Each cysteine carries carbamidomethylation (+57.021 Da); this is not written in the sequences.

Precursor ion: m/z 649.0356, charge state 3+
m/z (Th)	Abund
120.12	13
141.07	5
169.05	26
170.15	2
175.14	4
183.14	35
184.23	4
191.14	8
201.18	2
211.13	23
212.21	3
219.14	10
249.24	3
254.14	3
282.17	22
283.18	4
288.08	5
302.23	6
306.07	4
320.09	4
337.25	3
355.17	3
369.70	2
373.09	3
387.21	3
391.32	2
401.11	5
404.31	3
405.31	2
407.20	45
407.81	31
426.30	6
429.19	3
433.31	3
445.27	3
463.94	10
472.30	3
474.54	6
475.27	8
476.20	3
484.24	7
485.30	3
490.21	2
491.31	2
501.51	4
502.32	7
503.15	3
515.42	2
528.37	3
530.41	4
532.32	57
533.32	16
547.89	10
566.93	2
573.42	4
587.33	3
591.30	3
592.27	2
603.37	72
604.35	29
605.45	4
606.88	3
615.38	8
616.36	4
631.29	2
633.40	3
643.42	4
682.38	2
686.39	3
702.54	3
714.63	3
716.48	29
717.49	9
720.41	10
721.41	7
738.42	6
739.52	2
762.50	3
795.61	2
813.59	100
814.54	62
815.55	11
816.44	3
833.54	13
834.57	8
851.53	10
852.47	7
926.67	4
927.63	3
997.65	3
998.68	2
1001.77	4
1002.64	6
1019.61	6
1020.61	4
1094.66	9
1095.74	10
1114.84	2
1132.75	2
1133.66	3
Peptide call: FASLATFLPALPLAGAQTR (0.99)
Modified residues: none
Formula: C91H145N23O24
Order not fixed by the main ion series: F1-A2, S3-T6, Q17-T18
Ions assigned: 120.12 (immonium F), 175.14 (y1+), 191.14 (a2+), 201.18 (b2-H2O+), 219.14 (b2+), 387.21 (y3-NH3+), 404.31 (y3+), 407.20 (y8++), 463.94 (y9++), 472.30 (b5-H2O+), 475.27 (y4+), 476.20 (y4+ isotope), 532.32 (y5+), 533.32 (y5+ isotope), 547.89 (y11++), 591.30 (b6+), 603.37 (y6+), 716.48 (y7+), 717.49 (y7+ isotope), 720.41 (b7-H2O+), 738.42 (b7+), 739.52 (b7+ isotope), 813.59 (y8+), 814.54 (y8+ isotope), 833.54 (b8-H2O+), 834.57 (b8-H2O+ isotope), 851.53 (b8+), 852.47 (b8+ isotope), 926.67 (y9+), 927.63 (y9+ isotope), 997.65 (y10+), 1019.61 (b10+), 1020.61 (b10+ isotope), 1094.66 (y11+), 1132.75 (b11+)

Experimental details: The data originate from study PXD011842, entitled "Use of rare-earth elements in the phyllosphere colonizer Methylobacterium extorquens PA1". The analysed material came from Methylorubrum extorquens PA1. Recorded for this sample: strain: PA1; material: bacterial cells. Cleaved with trypsin. The fragmentation method was HCD, and the measurements were made on Orbitrap Fusion. Fragment masses are of low resolution, good to about 0.5 m/z.